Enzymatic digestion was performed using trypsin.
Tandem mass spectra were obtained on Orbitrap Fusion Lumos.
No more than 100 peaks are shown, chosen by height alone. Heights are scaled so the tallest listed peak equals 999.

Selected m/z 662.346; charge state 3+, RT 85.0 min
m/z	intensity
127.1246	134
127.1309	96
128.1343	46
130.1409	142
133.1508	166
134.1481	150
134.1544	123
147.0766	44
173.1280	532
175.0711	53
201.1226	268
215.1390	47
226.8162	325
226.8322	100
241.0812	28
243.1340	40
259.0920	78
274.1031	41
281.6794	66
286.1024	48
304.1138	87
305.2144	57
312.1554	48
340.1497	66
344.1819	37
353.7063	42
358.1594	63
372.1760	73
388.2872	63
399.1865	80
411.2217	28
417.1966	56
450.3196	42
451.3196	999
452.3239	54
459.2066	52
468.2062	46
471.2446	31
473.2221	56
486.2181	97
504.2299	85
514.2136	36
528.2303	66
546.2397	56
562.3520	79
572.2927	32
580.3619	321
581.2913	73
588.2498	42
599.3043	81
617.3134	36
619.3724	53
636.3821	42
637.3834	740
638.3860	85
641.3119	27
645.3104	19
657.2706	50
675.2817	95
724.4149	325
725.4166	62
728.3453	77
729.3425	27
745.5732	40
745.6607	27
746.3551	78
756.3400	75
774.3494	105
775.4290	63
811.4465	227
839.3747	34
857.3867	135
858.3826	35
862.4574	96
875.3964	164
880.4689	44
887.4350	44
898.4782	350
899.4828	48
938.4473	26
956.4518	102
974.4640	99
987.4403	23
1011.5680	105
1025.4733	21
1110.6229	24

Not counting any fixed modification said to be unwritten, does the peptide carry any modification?
Yes, the peptide carries a TMTpro tag on K16.

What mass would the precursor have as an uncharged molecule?
1984.016 Da, which is the difference m/z − 1.00728 multiplied by 3.

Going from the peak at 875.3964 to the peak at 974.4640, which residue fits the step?
The distance between the peaks is 99.0676, which fits the residue mass of valine (V), 99.0684.

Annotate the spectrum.
y1 451.32 | y2 580.36 | y3 637.38 | y4 724.41 | y5 811.45 | y6 898.48 | y7 1011.57 | y8 1110.62 | b2 201.12 | b5 504.23 | b6 617.31 | b7 746.36 | b8 875.40 | b9 974.46 | y2-H2O 562.35 | y2-H2O²⁺ 281.68 | y3-H2O 619.37 | y4-H2O²⁺ 353.71 | y6-H2O 880.47 | b5-H2O 486.22 | b6-H2O 599.30 | b7-H2O 728.35 | b8-H2O 857.39 | b9-H2O 956.45 | a2 173.13 | int. SS-CO 147.08 | int. SS 175.07 | int. TL 215.14 | int. EE-H2O 241.08 | int. LE 243.13 | int. EE 259.09 | int. SGE 274.10 | int. SDT-H2O 286.10 | int. SDT 304.11 | int. EEV-H2O 340.15 | int. TLE 344.18 | int. EEV 358.16 | int. LEE 372.18 | int. LSDT 417.20 | int. DTLE 459.21 | int. LEEV 471.24 | int. TLEE 473.22 | whole tag 305.21 | tag reporter 127.12 | tag reporter 127.13 | tag reporter 128.13 | tag reporter 130.14 | tag reporter 133.15 | tag reporter 134.15 | tag reporter 134.15 | y1 13C 452.32 | y3 13C 638.39 | y4 13C 725.42 | b7-H2O 13C 729.34 | b8-H2O 13C 858.38 | y6 13C 899.48

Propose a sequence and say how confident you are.
* SLSDTLEEVLSSSGEK(tmtpro), probability 99%

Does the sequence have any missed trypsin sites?
Zero.

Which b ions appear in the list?
b2, b5, b6, b7, b8 and b9.